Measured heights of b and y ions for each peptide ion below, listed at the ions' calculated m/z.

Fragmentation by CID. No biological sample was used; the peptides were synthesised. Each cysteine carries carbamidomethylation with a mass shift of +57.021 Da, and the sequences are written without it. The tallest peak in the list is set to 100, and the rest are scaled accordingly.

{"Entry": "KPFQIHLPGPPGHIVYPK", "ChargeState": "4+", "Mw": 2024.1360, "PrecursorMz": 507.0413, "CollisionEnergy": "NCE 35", "mz_array": [226.155, 244.166, 336.527, 376.216, 378.724, 387.885, 407.229, 423.908, 425.580, 432.758, 455.761, 469.595, 471.266, 481.285, 501.282, 532.798, 540.312, 551.647, 581.324, 594.667, 600.670, 614.366, 619.381, 627.017, 633.021, 635.359, 637.866, 703.888, 706.396, 751.425, 813.462, 826.967, 864.509, 910.515], "intensity_array": [4, 9, 2, 46, 3, 47, 5, 14, 9, 64, 6, 17, 3, 1, 4, 5, 2, 2, 100, 8, 5, 2, 8, 2, 53, 6, 10, 6, 2, 15, 2, 2, 9, 4], "ann": ["b2", "y2", "y9^3+", "b6^2+", "y6^2+", "y11^3+", "y3", "b12^3+", "y12^3+", "b7^2+", "y8^2+", "b13^3+", "y13^3+", "b8^2+", "b4", "y10^2+", "b15^3+", "y15^3+", "y11^2+", "b16^3+", "y16^3+", "b5", "y5", "b17^3+", "y17^3+", "b12^2+", "y12^2+", "b13^2+", "y13^2+", "b6", "y7", "y15^2+", "b7", "y8"]}

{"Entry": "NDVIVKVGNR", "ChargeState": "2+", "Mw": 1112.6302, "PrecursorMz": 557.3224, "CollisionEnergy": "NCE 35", "mz_array": [175.119, 230.077, 287.177, 289.162, 329.146, 336.711, 346.183, 384.734, 393.253, 413.245, 442.230, 442.787, 445.252, 470.267, 500.301, 541.298, 573.347, 669.393, 672.415, 768.461, 785.499, 825.483, 884.568, 939.526], "intensity_array": [2, 18, 3, 3, 72, 6, 29, 2, 8, 2, 23, 94, 47, 6, 13, 16, 57, 3, 100, 18, 75, 2, 11, 2], "ann": ["y1", "b2", "y5^2+", "y2", "b3", "y6^2+", "y3", "b7^2+", "y7^2+", "b8^2+", "b4", "y8^2+", "y4", "b9^2+", "y9^2+", "b5", "y5", "b6", "y6", "b7", "y7", "b8", "y8", "b9"]}

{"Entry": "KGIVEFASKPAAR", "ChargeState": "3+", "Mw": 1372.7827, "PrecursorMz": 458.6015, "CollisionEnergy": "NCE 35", "mz_array": [175.119, 207.627, 315.190, 317.193, 350.709, 398.276, 414.246, 416.732, 424.243, 488.764, 527.319, 529.306, 538.298, 542.341, 594.840, 623.351, 629.373, 674.387, 700.410, 745.424, 832.456, 847.478, 960.551], "intensity_array": [2, 4, 2, 2, 2, 1, 41, 2, 14, 13, 5, 2, 14, 3, 6, 100, 7, 2, 3, 4, 7, 2, 1], "ann": ["y1", "y4^2+", "y6^2+", "y3", "y7^2+", "b4", "y4", "b8^2+", "y8^2+", "y9^2+", "b5", "b10^2+", "y10^2+", "y5", "y11^2+", "y12^2+", "y6", "b6", "y7", "b7", "b8", "y8", "b9"]}

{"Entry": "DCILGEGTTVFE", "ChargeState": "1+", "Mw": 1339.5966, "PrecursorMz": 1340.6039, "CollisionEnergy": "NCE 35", "mz_array": [502.233, 653.314, 688.297, 745.319, 782.357, 839.378, 846.366, 947.414, 952.462, 1046.482, 1065.546, 1193.551], "intensity_array": [2, 6, 11, 6, 4, 23, 15, 17, 13, 100, 4, 45], "ann": ["b4", "y6", "b6", "b7", "y7", "y8", "b8", "b9", "y9", "b10", "y10", "b11"]}

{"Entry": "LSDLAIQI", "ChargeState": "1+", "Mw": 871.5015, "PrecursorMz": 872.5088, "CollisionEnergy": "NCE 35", "mz_array": [260.160, 316.150, 373.245, 429.234, 444.282, 500.271, 557.366, 613.356, 672.393, 741.414, 759.425], "intensity_array": [1, 4, 7, 6, 3, 49, 4, 100, 2, 81, 6], "ann": ["y2", "b3", "y3", "b4", "y4", "b5", "y5", "b6", "y6", "b7", "y7"]}

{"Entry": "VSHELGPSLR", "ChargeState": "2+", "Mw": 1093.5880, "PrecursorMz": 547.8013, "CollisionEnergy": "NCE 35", "mz_array": [175.119, 288.203, 324.167, 453.209, 454.751, 472.288, 498.267, 529.309, 566.293, 623.315, 642.393, 771.436, 908.495, 920.484], "intensity_array": [1, 4, 6, 21, 100, 15, 23, 55, 20, 10, 38, 26, 4, 2], "ann": ["y1", "y2", "b3", "b4", "y8^2+", "y4", "y9^2+", "y5", "b5", "b6", "y6", "y7", "y8", "b9"]}

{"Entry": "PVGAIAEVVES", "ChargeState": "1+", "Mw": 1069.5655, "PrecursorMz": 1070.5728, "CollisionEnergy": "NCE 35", "mz_array": [325.187, 438.271, 509.308, 638.351, 737.419, 746.393, 836.488, 874.452, 965.530], "intensity_array": [3, 14, 10, 34, 99, 2, 88, 1, 100], "ann": ["b4", "b5", "b6", "b7", "b8", "y7", "b9", "y9", "b10"]}

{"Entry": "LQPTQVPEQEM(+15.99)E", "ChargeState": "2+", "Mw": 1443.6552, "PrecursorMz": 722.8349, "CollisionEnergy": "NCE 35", "mz_array": [440.250, 552.197, 568.309, 667.377, 681.240, 778.292, 877.361, 893.473, 1005.419, 1021.531, 1150.574], "intensity_array": [1, 1, 9, 89, 1, 100, 16, 2, 2, 2, 2], "ann": ["b4", "y4", "b5", "b6", "y5", "y6", "y7", "b8", "y8", "b9", "b10"]}

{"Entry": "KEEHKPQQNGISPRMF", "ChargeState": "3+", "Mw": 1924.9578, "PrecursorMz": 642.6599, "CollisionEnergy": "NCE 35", "mz_array": [258.145, 297.127, 319.160, 326.674, 375.201, 387.187, 439.230, 453.228, 461.234, 503.259, 524.246, 525.263, 550.281, 560.281, 588.791, 637.313, 652.341, 688.849, 701.867, 737.376, 749.394, 750.397, 770.396, 807.418, 815.426, 834.917, 877.453, 880.947, 899.439, 921.461, 1005.511, 1049.520, 1119.554, 1177.578, 1274.631], "intensity_array": [5, 1, 2, 1, 1, 6, 6, 5, 3, 14, 32, 11, 38, 41, 23, 61, 25, 10, 52, 1, 4, 24, 62, 58, 3, 60, 7, 6, 100, 33, 2, 19, 1, 2, 26], "ann": ["b2", "y2", "y5^2+", "b5^2+", "b6^2+", "b3", "b7^2+", "y3", "y8^2+", "b8^2+", "b4", "y9^2+", "y4", "b9^2+", "b10^2+", "y5", "b5", "b12^2+", "y12^2+", "b13^2+", "b6", "y6", "y13^2+", "y7", "b14^2+", "y14^2+", "b7", "b15^2+", "y15^2+", "y8", "b8", "y9", "b9", "y10", "y11"]}

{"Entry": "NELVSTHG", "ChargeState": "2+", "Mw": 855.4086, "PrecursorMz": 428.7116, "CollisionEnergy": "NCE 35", "mz_array": [213.098, 244.093, 307.169, 314.146, 357.177, 371.690, 391.196, 401.178, 456.245, 500.246, 543.277, 613.330, 742.373], "intensity_array": [2, 54, 1, 5, 64, 3, 11, 64, 34, 76, 8, 100, 2], "ann": ["y2", "b2", "y6^2+", "y3", "b3", "y7^2+", "b7^2+", "y4", "b4", "y5", "b5", "y6", "y7"]}

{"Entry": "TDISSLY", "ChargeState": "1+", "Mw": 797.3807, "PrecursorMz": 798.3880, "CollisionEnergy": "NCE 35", "mz_array": [295.165, 330.166, 382.197, 417.198, 469.229, 504.230, 582.313, 617.314], "intensity_array": [1, 3, 2, 5, 8, 13, 8, 100], "ann": ["y2", "b3", "y3", "b4", "y4", "b5", "y5", "b6"]}